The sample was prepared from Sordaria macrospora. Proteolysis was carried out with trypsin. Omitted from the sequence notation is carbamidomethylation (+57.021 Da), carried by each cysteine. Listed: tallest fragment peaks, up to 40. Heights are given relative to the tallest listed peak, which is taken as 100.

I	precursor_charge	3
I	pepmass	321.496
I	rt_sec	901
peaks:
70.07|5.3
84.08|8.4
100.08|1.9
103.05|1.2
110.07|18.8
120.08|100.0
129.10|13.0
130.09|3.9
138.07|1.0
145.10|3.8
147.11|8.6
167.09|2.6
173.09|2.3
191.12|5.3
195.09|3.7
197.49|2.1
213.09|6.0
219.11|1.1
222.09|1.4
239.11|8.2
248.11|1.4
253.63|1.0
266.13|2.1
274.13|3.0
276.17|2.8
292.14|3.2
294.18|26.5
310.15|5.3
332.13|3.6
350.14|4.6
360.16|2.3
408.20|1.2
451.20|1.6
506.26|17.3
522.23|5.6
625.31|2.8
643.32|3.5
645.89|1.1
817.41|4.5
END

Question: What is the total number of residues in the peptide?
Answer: The peptide is 8 residues long.

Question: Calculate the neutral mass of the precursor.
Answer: 961.466 Da; that is (m/z − 1.00728) times 3.

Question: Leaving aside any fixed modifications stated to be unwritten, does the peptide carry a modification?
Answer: Modifications to report: none.

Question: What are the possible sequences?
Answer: FATHPDFK - 0.99

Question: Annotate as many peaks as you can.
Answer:
imm. P: 70.07
imm. K-NH3: 84.08
imm. H: 110.07
imm. F: 120.08
y(1)-H2O: 129.10
y(1)-NH3: 130.09
internal AT-CO: 145.10
y(1): 147.11
internal AT: 173.09
a(2): 191.12
internal PD: 213.09
b(2): 219.11
internal TH: 239.11
y(4)^2: 253.63
y(2)-H2O: 276.17
internal ATH-H2O: 292.14
y(2): 294.18
internal ATH: 310.15
internal HPD: 350.14
internal PDF: 360.16
y(7)^2: 408.20
internal THPD: 451.20
y(4): 506.26
y(5)-H2O: 625.31
y(5): 643.32

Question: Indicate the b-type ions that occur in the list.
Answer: b2.

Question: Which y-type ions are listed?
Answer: y1, y2, y4, y5 and y7.

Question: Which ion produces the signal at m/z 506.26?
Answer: Assignment for m/z 506.26: y(4), i.e. the last 4 residues (PDFK), charge 1+.

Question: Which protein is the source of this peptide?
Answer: Phosphoglucomutase (SMACR_04221, A0A8S8ZTC5), residues 203 to 210.